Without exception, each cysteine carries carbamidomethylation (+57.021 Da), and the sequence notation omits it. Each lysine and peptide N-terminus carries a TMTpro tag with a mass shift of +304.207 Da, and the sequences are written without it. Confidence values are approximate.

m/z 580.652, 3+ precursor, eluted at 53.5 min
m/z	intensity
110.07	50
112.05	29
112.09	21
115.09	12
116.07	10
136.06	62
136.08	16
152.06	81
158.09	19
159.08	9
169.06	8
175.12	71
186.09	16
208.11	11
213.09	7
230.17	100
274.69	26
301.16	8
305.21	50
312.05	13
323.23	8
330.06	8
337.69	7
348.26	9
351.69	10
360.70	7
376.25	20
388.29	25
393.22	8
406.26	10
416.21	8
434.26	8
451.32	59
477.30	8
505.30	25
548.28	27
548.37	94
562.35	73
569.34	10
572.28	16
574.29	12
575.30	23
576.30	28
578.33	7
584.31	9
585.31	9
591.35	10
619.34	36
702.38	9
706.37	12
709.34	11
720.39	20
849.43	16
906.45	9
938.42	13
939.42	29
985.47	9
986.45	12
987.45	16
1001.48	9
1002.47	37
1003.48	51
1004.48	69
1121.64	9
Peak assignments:
y1	451.32
y2	548.37
y2^2	274.69
b1	376.25
b2	505.30
b3	619.34
b4	720.39
b5	849.43
b6	906.45
b4-H2O	702.38
a1	348.26
a2	477.30
a3	591.35
whole tag	305.21
Top candidate: AENTEGQGTPK (99%)
Elemental formula: C61[13C]14H124N16[15N]4O26
Intensity explained: 26%
Backbone bonds with an ion: 8 of 10
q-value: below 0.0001
Protein: DnaJ homolog subfamily C member 17 (DNAJC17, Q9NVM6)
Residues: 162-172
Neutral mass: 1738.934 Da

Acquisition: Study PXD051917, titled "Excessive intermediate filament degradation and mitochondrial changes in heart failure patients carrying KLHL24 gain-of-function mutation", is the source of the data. This one is from Homo sapiens. Digest: trypsin. Fragment spectra were generated by HCD and measured on Orbitrap Exploris 480.